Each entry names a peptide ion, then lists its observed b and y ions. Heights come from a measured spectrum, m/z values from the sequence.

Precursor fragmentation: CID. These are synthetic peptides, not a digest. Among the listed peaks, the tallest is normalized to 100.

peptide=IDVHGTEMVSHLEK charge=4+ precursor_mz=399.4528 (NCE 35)
- 147.11: 1 <y1>
- 176.10: 1 <y4(3+)>
- 195.12: 1 <y3(2+)>
- 205.11: 1 <y5(3+)>
- 229.12: 4 <b2>
- 233.13: 1 <b4(2+)>
- 238.14: 1 <y6(3+)>
- 261.64: 1 <b5(2+)>
- 263.65: 1 <y4(2+)>
- 276.16: 1 <y2>
- 307.17: 2 <y5(2+)>
- 312.16: 1 <b6(2+)>
- 328.19: 1 <b3>
- 356.70: 3 <y6(2+)>
- 358.51: 1 <y9(3+)>
- 376.68: 2 <b7(2+)>
- 377.52: 1 <y10(3+)>
- 389.24: 2 <y3>
- 422.22: 3 <y7(2+)>
- 423.21: 6 <y11(3+)>
- 440.55: 1 <b12(3+)>
- 456.23: 29 <y12(3+)>
- 465.25: 1 <b4>
- 483.57: 2 <b13(3+)>
- 486.74: 2 <y8(2+)>
- 491.74: 1 <b9(2+)>
- 494.57: 100 <y13(3+)>
- 522.27: 1 <b5>
- 526.30: 1 <y4>
- 535.25: 1 <b10(2+)>
- 537.27: 1 <y9(2+)>
- 565.78: 7 <y10(2+)>
- 603.78: 1 <b11(2+)>
- 613.33: 4 <y5>
- 623.31: 1 <b6>
- 634.31: 5 <y11(2+)>
- 660.32: 1 <b12(2+)>
- 683.84: 1 <y12(2+)>
- 712.40: 1 <y6>
- 724.85: 1 <b13(2+)>
- 752.36: 1 <b7>
- 843.44: 1 <y7>
- 883.40: 1 <b8>
- 972.48: 1 <y8>
- 1069.50: 1 <b10>

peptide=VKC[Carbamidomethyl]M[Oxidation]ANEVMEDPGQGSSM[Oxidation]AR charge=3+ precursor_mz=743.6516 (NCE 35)
- 228.17: 2 <b2>
- 240.62: 1 <y4(2+)>
- 246.16: 2 <y2>
- 268.12: 1 <b4(2+)>
- 284.13: 2 <y5(2+)>
- 303.64: 1 <b5(2+)>
- 388.20: 3 <b3>
- 393.19: 3 <y3>
- 405.18: 1 <y8(2+)>
- 425.18: 2 <b7(2+)>
- 453.71: 100 <y9(2+)>
- 474.72: 4 <b8(2+)>
- 480.22: 9 <y4>
- 511.22: 17 <y10(2+)>
- 535.24: 3 <b4>
- 540.24: 7 <b9(2+)>
- 567.26: 12 <y5>
- 575.74: 5 <y11(2+)>
- 604.76: 9 <b10(2+)>
- 606.27: 5 <b5>
- 624.28: 55 <y6>
- 641.26: 13 <y12(2+)>
- 662.27: 68 <b11(2+)>
- 690.80: 9 <y13(2+)>
- 710.80: 6 <b12(2+)>
- 720.32: 4 <b6>
- 752.34: 7 <y7>
- 755.32: 2 <y14(2+)>
- 803.34: 38 <b14(2+)>
- 809.36: 13 <y8>
- 812.34: 2 <y15(2+)>
- 831.85: 5 <b15(2+)>
- 847.86: 3 <y16(2+)>
- 849.36: 8 <b7>
- 875.37: 8 <b16(2+)>
- 906.41: 53 <y9>
- 918.88: 3 <b17(2+)>
- 921.38: 2 <y17(2+)>
- 948.43: 16 <b8>
- 1001.39: 6 <y18(2+)>
- 1021.44: 16 <y10>
- 1027.92: 2 <b19(2+)>
- 1065.44: 1 <y19(2+)>
- 1079.47: 7 <b9>
- 1150.48: 8 <y11>
- 1208.51: 8 <b10>
- 1281.52: 3 <y12>
- 1323.54: 40 <b11>
- 1380.59: 1 <y13>
- 1420.59: 1 <b12>
- 1477.61: 1 <b13>
- 1662.69: 1 <b15>

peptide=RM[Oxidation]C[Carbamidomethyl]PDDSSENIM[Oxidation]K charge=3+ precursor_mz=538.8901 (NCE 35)
- 204.12: 1 <y3(2+)>
- 232.59: 1 <b3(2+)>
- 261.14: 1 <y4(2+)>
- 281.12: 1 <b4(2+)>
- 294.15: 15 <y2>
- 304.14: 4 <b2>
- 325.66: 3 <y5(2+)>
- 338.63: 20 <b5(2+)>
- 369.18: 13 <y6(2+)>
- 396.14: 43 <b6(2+)>
- 407.23: 11 <y3>
- 412.69: 23 <y7(2+)>
- 439.66: 63 <b7(2+)>
- 464.17: 28 <b3>
- 470.21: 18 <y8(2+)>
- 483.18: 27 <b8(2+)>
- 521.28: 100 <y4>
- 547.70: 2 <b9(2+)>
- 561.23: 1 <b4>
- 576.25: 11 <y10(2+)>
- 604.72: 13 <b10(2+)>
- 650.32: 49 <y5>
- 656.26: 4 <y11(2+)>
- 661.26: 25 <b11(2+)>
- 676.25: 13 <b5>
- 729.78: 1 <y12(2+)>
- 734.78: 81 <b12(2+)>
- 737.35: 44 <y6>
- 791.28: 17 <b6>
- 824.38: 17 <y7>
- 878.31: 8 <b7>
- 939.41: 8 <y8>
- 965.35: 2 <b8>
- 1054.44: 1 <y9>
- 1094.39: 1 <b9>
- 1151.49: 1 <y10>
- 1208.43: 1 <b10>

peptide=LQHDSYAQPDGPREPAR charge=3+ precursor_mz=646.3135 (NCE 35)
- 242.15: 5 <b2>
- 246.16: 1 <y2>
- 247.62: 1 <b4(2+)>
- 291.14: 1 <b5(2+)>
- 314.68: 1 <y5(2+)>
- 343.21: 8 <y3>
- 363.21: 1 <y6(2+)>
- 379.21: 9 <b3>
- 391.72: 100 <y7(2+)>
- 408.19: 1 <b7(2+)>
- 449.23: 1 <y8(2+)>
- 472.22: 1 <b8(2+)>
- 472.25: 1 <y4>
- 494.24: 8 <b4>
- 497.76: 12 <y9(2+)>
- 561.79: 10 <y10(2+)>
- 578.26: 1 <b10(2+)>
- 581.27: 6 <b5>
- 597.30: 21 <y11(2+)>
- 606.77: 4 <b11(2+)>
- 628.35: 22 <y5>
- 655.29: 1 <b12(2+)>
- 678.84: 16 <y12(2+)>
- 722.35: 67 <y13(2+)>
- 725.41: 1 <y6>
- 744.33: 6 <b6>
- 779.87: 81 <y14(2+)>
- 782.43: 11 <y7>
- 797.87: 7 <b14(2+)>
- 815.37: 4 <b7>
- 846.39: 6 <b15(2+)>
- 848.40: 88 <y15(2+)>
- 881.91: 2 <b16(2+)>
- 897.45: 1 <y8>
- 912.42: 1 <y16(2+)>
- 943.43: 9 <b8>
- 994.51: 1 <y9>
- 1040.48: 1 <b9>
- 1122.57: 1 <y10>
- 1155.51: 14 <b10>
- 1193.60: 1 <y11>
- 1212.53: 1 <b11>

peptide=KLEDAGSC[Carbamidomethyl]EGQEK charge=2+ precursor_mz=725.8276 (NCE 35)
- 242.19: 8 <b2>
- 276.16: 3 <y2>
- 371.23: 19 <b3>
- 404.21: 2 <y3>
- 419.17: 2 <y7(2+)>
- 447.68: 1 <y8(2+)>
- 461.24: 27 <y4>
- 483.20: 1 <y9(2+)>
- 486.26: 50 <b4>
- 495.71: 3 <b9(2+)>
- 524.22: 2 <b10(2+)>
- 540.72: 2 <y10(2+)>
- 557.29: 20 <b5>
- 588.25: 5 <b11(2+)>
- 590.28: 9 <y5>
- 614.31: 10 <b6>
- 661.78: 31 <y12(2+)>
- 701.35: 17 <b7>
- 750.31: 22 <y6>
- 837.34: 14 <y7>
- 861.38: 2 <b8>
- 894.36: 74 <y8>
- 965.40: 100 <y9>
- 990.42: 23 <b9>
- 1047.44: 5 <b10>
- 1080.43: 48 <y10>
- 1175.50: 10 <b11>
- 1209.47: 40 <y11>
- 1304.54: 17 <b12>
- 1322.55: 33 <y12>

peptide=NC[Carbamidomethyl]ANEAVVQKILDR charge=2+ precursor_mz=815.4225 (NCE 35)
- 275.08: 16 <b2>
- 290.15: 9 <y2>
- 346.12: 20 <b3>
- 403.23: 29 <y3>
- 436.27: 2 <y7(2+)>
- 460.16: 7 <b4>
- 516.31: 34 <y4>
- 585.85: 3 <y10(2+)>
- 589.20: 21 <b5>
- 614.31: 1 <b11(2+)>
- 644.41: 42 <y5>
- 660.24: 10 <b6>
- 678.39: 32 <y12(2+)>
- 728.37: 5 <b13(2+)>
- 758.40: 31 <y13(2+)>
- 759.31: 15 <b7>
- 772.47: 59 <y6>
- 858.38: 7 <b8>
- 871.54: 100 <y7>
- 970.60: 62 <y8>
- 986.44: 7 <b9>
- 1041.64: 79 <y9>
- 1114.53: 5 <b10>
- 1170.68: 28 <y10>
- 1227.61: 21 <b11>
- 1284.73: 37 <y11>
- 1340.70: 12 <b12>
- 1355.76: 29 <y12>
- 1455.73: 31 <b13>